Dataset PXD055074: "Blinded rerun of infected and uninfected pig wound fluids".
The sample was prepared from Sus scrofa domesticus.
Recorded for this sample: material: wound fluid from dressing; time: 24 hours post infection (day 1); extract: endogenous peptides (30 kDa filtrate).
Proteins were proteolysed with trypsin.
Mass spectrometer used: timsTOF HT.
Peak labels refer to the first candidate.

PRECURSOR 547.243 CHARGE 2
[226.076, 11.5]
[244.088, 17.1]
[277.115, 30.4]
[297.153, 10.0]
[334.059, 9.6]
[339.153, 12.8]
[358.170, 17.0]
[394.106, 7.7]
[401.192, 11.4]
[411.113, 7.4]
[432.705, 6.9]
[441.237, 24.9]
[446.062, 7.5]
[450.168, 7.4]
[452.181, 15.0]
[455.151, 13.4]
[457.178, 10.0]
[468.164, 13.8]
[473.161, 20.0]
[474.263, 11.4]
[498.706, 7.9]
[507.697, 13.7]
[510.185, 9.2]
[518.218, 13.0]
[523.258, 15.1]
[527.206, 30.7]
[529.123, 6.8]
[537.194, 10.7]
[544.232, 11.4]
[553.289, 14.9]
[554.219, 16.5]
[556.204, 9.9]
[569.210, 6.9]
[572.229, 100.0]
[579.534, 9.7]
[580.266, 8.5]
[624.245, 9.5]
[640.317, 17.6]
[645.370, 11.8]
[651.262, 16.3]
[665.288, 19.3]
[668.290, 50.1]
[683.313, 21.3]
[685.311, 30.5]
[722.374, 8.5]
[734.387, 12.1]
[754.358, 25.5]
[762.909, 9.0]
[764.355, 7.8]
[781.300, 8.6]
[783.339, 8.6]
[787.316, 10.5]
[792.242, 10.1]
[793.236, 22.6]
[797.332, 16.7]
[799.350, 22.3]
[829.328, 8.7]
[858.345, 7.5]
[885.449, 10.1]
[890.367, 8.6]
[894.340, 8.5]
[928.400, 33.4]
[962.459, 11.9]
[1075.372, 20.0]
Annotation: b4 (473.161), b5 +V (572.229), b6 +I (685.311), b7 +N (799.350), b8 +E (928.400), y2-H2O (277.115), b4-H2O (455.151), b5-H2O (554.219), b6-NH3 (668.290), a5 (544.232)
Candidates, best first:
- DNENVINEF, 95%
Modifications: none | Elemental formula: C46H68N12O19 | Explained intensity: 33% | Cleavages seen: 5 of 8 | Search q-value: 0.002 | Cleavage: one end was not made by the enzyme | Stretches of unproven order: D1-N4